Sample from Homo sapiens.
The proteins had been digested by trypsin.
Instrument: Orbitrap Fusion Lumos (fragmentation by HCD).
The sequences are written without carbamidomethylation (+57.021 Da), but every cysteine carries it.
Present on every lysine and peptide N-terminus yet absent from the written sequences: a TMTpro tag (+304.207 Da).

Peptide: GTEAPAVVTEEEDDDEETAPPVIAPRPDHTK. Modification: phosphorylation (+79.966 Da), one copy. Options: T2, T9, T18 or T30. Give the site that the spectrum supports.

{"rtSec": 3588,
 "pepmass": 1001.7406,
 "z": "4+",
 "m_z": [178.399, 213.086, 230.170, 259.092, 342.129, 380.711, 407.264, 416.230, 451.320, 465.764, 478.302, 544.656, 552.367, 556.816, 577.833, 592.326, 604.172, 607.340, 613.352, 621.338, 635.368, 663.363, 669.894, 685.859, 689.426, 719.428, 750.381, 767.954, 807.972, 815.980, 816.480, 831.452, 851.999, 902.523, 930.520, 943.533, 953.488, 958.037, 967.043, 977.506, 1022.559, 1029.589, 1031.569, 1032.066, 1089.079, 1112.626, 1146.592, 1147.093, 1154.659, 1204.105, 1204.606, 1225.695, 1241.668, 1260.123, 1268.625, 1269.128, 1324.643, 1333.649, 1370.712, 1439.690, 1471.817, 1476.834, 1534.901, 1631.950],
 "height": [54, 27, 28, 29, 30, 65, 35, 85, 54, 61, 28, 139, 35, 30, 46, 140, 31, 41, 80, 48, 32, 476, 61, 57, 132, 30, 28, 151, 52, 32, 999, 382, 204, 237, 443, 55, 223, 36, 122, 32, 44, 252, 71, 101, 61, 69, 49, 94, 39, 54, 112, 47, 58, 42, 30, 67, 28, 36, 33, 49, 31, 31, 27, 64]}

Looking at b4+ at 663.363, b6+ at 831.452 and b7+ at 930.520, the match is with T9, not with T2. What is seen for y14++ at 902.523, y15++ at 967.043 and y16++ at 1031.569 fits T9 and does not fit T18. y12++ at 816.480, y13++ at 851.999 and y14++ at 902.523: consistent with T9, not with T30. Site: T9. Peptide: GTEAPAVVT(ph)EEEDDDEETAPPVIAPRPDHTK.

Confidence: 0.99
Labelled peaks: internal-PD = 213.086; internal-EE = 259.092; internal-PPVI = 407.264; y1+ = 451.320; internal-PPVIA = 478.302; y12+++ = 544.656; y2+ = 552.367; y7++ = 577.833; b3+ = 592.326; y8++ = 613.352; a4+ = 635.368; b4+ = 663.363; y9++ = 669.894; y3+ = 689.426; y10++ = 719.428; y11++ = 767.954; y12-NH3++ = 807.972; y12++ = 816.480; b6+ = 831.452; y13++ = 851.999; y14++ = 902.523; b7+ = 930.520; y15-H2O++ = 958.037; y15++ = 967.043; y16-H2O++ = 1022.559; b8+ = 1029.589; y16++ = 1031.569; y16++ isotope = 1032.066; y17++ = 1089.079; b9-H3PO4+ = 1112.626; y18++ = 1146.592; y18++ isotope = 1147.093; y7+ = 1154.659; y19++ = 1204.105; y19++ isotope = 1204.606; y8+ = 1225.695; b10-H3PO4+ = 1241.668; y20-NH3++ = 1260.123; y20++ = 1268.625; y20++ isotope = 1269.128; y21-NH3++ = 1324.643; b11-H3PO4+ = 1370.712; y11+ = 1534.901; y12+ = 1631.950